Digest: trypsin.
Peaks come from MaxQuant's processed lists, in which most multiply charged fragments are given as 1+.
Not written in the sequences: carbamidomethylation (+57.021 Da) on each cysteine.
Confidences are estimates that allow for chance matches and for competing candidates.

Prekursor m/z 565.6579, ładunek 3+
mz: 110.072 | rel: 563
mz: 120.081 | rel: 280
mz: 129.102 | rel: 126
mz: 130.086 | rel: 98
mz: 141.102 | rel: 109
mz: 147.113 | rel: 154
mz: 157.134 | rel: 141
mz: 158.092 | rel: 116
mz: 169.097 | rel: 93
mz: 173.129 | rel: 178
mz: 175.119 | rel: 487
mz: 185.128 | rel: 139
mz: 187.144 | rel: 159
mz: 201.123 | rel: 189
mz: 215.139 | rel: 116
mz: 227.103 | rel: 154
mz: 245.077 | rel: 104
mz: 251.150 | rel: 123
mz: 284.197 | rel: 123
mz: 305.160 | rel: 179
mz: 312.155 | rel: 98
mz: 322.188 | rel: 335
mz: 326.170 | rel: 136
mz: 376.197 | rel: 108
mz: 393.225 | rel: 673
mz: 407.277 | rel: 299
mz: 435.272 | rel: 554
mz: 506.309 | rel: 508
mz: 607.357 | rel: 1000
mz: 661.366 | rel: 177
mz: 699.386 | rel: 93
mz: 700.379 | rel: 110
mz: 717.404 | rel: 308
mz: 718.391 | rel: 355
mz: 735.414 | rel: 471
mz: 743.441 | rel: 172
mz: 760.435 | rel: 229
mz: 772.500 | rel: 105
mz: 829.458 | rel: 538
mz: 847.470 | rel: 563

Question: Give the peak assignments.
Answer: y1 (175.119) | y2 (322.188) | y3 (393.225) | y4 (506.309) | y5 (607.357) | y6 (735.414) | y12^2 (699.386) | b2 (185.128) | b4 (435.272) | b6 (661.366) | b7 (760.435) | b8 (847.470) | y1-NH3 (158.092) | y2-NH3 (305.160) | y3-NH3 (376.197) | y6-H2O (717.404) | y6-NH3 (718.391) | b8-H2O (829.458) | a2 (157.134) | a4 (407.277) | internal SL-CO (173.129) | internal TL-CO (187.144) | internal SL (201.123) | internal TL (215.139) | internal PE (227.103) | internal LH (251.150) | internal PEV (326.170) | imm(H) (110.072) | imm(F) (120.081)

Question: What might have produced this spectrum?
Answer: LALHPEVSLQTLAFR - 0.99

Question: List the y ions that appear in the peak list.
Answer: y1, y2, y3, y4, y5, y6 and y12.

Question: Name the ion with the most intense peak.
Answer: Peak m/z 607.357 -> y5: the last 5 residues (TLAFR), charge 1+.

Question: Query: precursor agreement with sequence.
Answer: The error is +0.2 ppm relative to the theoretical m/z of 565.6578.